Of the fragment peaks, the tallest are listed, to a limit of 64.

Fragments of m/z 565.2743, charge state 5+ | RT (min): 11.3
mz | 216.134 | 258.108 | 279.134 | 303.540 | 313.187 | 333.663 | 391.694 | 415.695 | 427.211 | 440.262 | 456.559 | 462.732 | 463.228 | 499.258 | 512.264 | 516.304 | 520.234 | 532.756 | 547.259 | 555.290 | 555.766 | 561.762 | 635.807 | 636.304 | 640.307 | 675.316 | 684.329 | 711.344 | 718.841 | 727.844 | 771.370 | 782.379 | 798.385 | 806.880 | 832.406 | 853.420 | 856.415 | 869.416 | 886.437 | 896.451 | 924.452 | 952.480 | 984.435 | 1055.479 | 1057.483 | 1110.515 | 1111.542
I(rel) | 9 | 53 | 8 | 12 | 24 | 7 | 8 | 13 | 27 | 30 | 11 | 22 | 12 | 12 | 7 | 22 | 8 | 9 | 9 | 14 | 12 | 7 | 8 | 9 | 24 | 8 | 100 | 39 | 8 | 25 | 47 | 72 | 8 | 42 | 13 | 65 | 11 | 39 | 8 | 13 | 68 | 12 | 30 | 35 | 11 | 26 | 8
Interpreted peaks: -
Leading candidate: no reliable match

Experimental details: Sample: Homo sapiens. Conditions of this sample: material: aortic valve leaflet; extract: 4 M guanidine hydrochloride extract (core matrisome), deglycosylated. The proteins underwent trypsin digestion. The spectra come from Q Exactive HF, and fragmentation was by HCD.